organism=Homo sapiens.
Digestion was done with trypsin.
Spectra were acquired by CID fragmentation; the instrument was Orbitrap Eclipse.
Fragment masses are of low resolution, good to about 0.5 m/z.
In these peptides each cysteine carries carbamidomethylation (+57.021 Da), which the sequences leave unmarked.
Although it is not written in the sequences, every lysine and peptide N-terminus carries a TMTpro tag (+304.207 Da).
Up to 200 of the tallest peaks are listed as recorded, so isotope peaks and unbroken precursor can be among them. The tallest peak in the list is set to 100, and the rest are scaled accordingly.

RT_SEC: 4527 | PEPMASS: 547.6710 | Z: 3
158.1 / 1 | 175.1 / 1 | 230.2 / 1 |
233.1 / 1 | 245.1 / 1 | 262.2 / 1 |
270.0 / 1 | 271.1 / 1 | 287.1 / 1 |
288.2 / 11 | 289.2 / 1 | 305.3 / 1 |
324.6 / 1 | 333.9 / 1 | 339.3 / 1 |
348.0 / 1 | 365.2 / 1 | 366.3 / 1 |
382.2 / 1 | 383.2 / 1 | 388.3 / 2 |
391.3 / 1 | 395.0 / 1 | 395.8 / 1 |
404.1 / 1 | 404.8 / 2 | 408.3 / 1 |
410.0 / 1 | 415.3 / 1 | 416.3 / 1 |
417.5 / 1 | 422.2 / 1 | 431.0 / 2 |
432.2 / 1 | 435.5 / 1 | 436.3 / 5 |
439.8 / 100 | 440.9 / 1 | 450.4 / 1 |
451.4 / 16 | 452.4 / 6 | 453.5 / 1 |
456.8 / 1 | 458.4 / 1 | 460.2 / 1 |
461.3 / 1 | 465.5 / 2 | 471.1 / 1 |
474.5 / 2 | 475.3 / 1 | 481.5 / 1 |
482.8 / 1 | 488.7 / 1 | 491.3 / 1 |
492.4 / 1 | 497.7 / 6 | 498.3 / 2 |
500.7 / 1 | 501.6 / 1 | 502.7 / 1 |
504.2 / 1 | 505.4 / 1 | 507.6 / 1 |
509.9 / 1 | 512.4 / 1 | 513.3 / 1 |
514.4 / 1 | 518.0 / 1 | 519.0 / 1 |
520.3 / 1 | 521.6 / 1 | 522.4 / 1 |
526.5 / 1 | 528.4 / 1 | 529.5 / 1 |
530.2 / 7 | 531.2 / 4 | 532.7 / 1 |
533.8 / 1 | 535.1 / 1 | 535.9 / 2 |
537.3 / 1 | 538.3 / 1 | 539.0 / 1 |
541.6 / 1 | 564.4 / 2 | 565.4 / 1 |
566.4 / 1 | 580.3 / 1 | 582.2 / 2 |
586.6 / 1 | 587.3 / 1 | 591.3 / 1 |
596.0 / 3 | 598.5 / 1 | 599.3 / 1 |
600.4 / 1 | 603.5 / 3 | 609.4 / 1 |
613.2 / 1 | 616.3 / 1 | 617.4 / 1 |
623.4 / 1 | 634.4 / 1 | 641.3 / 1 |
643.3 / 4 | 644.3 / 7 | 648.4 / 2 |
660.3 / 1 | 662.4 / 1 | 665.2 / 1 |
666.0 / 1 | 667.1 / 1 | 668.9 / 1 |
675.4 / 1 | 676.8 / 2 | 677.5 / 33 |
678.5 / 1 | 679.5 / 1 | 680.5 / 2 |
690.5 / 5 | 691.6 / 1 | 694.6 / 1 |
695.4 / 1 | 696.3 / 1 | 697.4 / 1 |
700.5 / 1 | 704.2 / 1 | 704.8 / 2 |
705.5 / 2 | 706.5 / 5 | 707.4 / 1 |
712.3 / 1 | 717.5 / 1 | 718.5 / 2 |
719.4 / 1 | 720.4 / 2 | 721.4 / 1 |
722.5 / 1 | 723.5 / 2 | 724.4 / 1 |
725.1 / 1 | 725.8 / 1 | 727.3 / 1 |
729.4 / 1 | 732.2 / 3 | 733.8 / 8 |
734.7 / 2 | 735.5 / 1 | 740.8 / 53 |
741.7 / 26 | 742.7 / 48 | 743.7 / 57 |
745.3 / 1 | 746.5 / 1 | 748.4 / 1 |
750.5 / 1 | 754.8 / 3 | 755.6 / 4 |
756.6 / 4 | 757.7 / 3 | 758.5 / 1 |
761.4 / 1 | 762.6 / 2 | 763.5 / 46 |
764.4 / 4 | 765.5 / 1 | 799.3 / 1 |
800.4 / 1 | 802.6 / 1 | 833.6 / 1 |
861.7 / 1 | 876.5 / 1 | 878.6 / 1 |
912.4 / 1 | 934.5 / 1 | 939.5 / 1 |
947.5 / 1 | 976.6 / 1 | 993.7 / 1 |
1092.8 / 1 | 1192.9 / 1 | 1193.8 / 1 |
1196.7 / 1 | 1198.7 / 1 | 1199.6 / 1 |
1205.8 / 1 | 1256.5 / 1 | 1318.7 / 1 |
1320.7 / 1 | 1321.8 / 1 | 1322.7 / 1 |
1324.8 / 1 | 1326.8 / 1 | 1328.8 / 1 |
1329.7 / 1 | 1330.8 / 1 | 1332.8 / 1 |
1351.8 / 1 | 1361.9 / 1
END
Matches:
#1 MLVDLAKSR (99%)
Mods: only the fixed ones
Mass error: -1.7 ppm
Explained intensity: 35%
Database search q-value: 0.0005
Source protein: Glucose-6-phosphate isomerase (GPI, P06744)
Position in protein: 67-75
Species: Homo sapiens
Precursor neutral mass: 1639.991 Da
Fragment matches:
m/z 439.8: y5++
m/z 497.7: y6++ +D
m/z 603.5: y8++ +LV
m/z 436.3: b1+ +M
m/z 763.5: b4+ +LVD
m/z 690.5: b7++ +LAK
m/z 733.8: b8++ +S
m/z 677.5: y3-NH3+
m/z 431.0: y5-H2O++
m/z 678.5: y3-NH3+ isotope
m/z 764.4: b4+ isotope